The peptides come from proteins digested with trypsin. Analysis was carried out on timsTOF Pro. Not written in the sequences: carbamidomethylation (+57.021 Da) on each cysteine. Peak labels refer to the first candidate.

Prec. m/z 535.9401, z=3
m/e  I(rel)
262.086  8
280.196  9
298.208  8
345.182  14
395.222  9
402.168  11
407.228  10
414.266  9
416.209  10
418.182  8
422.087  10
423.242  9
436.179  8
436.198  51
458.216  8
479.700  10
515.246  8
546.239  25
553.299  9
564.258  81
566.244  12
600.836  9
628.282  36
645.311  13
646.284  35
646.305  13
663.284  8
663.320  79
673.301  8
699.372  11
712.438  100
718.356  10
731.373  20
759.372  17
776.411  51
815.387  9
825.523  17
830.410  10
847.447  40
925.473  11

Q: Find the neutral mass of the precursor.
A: 1604.798 Da, obtained as 3 × (m/z − 1.00728).

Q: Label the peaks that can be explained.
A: 436.20: y3 +TCR, 564.26: y4 +Q, 663.32: y5 +V, 776.41: y6 +L, 847.45: y7 +A, 418.18: b4, 646.28: b6 +DL, 759.37: b7 +L, 830.41: b8 +A, 645.31: y5-H2O, 646.31: y5-NH3, 628.28: b6-H2O, 925.47: b9-H2O, 731.37: a7, 262.09: int TC

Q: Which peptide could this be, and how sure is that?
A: MTGQDLLALVQTCR
Confidence: 99%